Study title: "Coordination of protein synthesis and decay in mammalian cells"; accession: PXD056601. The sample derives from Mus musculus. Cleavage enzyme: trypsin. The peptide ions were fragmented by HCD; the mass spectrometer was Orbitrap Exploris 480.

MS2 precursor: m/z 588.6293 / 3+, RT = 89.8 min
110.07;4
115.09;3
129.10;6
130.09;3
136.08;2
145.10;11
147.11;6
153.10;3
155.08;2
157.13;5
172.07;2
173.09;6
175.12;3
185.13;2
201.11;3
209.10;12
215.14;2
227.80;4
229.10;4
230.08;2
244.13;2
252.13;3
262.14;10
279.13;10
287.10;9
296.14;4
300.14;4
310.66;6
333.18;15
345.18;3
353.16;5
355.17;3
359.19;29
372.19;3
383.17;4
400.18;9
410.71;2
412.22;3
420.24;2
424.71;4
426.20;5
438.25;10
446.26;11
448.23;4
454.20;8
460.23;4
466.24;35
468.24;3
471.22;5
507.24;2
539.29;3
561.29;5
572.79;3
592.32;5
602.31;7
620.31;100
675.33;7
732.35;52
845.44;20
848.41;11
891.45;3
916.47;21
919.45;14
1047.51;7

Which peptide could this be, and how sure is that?
AHSGLPGPMALGNDLADK (99%)

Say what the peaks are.
620.31 (b7), 732.35 (y7), 466.24 (b5), 359.19 (b8(2+)), 916.47 (y9), 845.44 (y8), 333.18 (y3), 919.45 (b10), 209.10 (b2), 446.26 (y4), 848.41 (b9), 262.14 (y2), 438.25 (a5), 400.18 (internal LGND), 287.10 (internal GND), 675.33 (y6), 1047.51 (y10), 310.66 (b7(2+)), 147.11 (y1), 129.10 (y1-18), 157.13 (internal AL-28), 561.29 (y5), 592.32 (a7), 353.16 (b4), 424.71 (b9(2+)), 110.07 (imm. H), 229.10 (internal PM), 448.23 (b5-18), 460.23 (b10(2+)), 296.14 (b3), 201.11 (internal PM-28), 130.09 (y1-17), 891.45 (a10), 252.13 (internal PGP), 572.79 (y11(2+)), 244.13 (y2-18), 172.07 (internal GN), 155.08 (internal PG), 230.08 (internal ND), 185.13 (internal AL)

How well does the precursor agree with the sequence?
Calculation gives m/z 588.6297, hence an error of -0.7 ppm.